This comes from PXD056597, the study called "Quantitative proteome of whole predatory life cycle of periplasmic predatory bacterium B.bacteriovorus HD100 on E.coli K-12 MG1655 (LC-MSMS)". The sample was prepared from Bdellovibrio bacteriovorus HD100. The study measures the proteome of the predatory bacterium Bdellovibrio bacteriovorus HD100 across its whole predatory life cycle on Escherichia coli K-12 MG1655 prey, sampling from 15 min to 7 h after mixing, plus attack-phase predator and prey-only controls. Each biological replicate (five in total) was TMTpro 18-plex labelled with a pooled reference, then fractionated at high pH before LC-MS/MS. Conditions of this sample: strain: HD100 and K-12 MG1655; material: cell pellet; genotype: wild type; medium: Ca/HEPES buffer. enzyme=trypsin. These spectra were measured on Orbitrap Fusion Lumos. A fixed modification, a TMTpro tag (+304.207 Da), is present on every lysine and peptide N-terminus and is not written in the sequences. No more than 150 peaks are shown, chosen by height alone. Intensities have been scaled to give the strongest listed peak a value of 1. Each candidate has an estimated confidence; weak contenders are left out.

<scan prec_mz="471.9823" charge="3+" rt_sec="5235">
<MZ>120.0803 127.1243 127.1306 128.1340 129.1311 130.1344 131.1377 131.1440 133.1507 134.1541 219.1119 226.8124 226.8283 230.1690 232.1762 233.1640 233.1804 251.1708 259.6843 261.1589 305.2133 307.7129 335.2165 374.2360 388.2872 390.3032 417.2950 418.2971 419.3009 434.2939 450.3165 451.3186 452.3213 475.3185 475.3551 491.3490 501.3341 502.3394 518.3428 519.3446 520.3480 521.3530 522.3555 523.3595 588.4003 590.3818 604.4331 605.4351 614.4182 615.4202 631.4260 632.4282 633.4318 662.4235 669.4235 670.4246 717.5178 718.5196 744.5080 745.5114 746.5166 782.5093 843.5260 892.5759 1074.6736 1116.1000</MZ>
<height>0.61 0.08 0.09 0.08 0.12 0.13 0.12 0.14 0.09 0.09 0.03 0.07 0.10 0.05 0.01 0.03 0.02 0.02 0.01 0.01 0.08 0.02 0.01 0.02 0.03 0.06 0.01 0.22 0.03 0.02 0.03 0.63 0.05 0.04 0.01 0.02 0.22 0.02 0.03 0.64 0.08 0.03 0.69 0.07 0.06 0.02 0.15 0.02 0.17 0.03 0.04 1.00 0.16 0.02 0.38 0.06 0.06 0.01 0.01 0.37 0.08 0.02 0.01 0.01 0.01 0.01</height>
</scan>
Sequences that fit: {"LTLIFAK": "99%"}
Molecular formula: C56[13C]14H118N10[15N]4O15
Calculated monoisotopic mass: 1412.9252 Da
Error: -0.1 ppm
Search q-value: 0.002
Organism: Bdellovibrio bacteriovorus
Labelled peaks:
m/z 451.3186: y1
m/z 522.3555: y2
m/z 669.4235: y3
m/z 335.2165: y3++
m/z 782.5093: y4
m/z 418.2971: b1
m/z 519.3446: b2
m/z 632.4282: b3
m/z 745.5114: b4
m/z 892.5759: b5
m/z 434.2939: y1-NH3
m/z 501.3341: b2-H2O
m/z 614.4182: b3-H2O
m/z 390.3032: a1
m/z 491.3490: a2
m/z 604.4331: a3
m/z 717.5178: a4
m/z 219.1119: int FA
m/z 233.1640: int IF-CO
m/z 261.1589: int IF
m/z 120.0803: Imm-F
m/z 305.2133: cleaved tag
m/z 127.1243: reporter ion
m/z 127.1306: reporter ion
m/z 128.1340: reporter ion
m/z 129.1311: reporter ion
m/z 130.1344: reporter ion
m/z 131.1377: reporter ion
m/z 131.1440: reporter ion
m/z 133.1507: reporter ion
m/z 134.1541: reporter ion
m/z 419.3009: b1 13C
m/z 452.3213: y1 13C
m/z 502.3394: b2-H2O 13C
m/z 520.3480: b2 13C
m/z 521.3530: b2 13C2
m/z 523.3595: y2 13C
m/z 605.4351: a3 13C
m/z 615.4202: b3-H2O 13C
m/z 633.4318: b3 13C
m/z 670.4246: y3 13C
m/z 718.5196: a4 13C
m/z 746.5166: b4 13C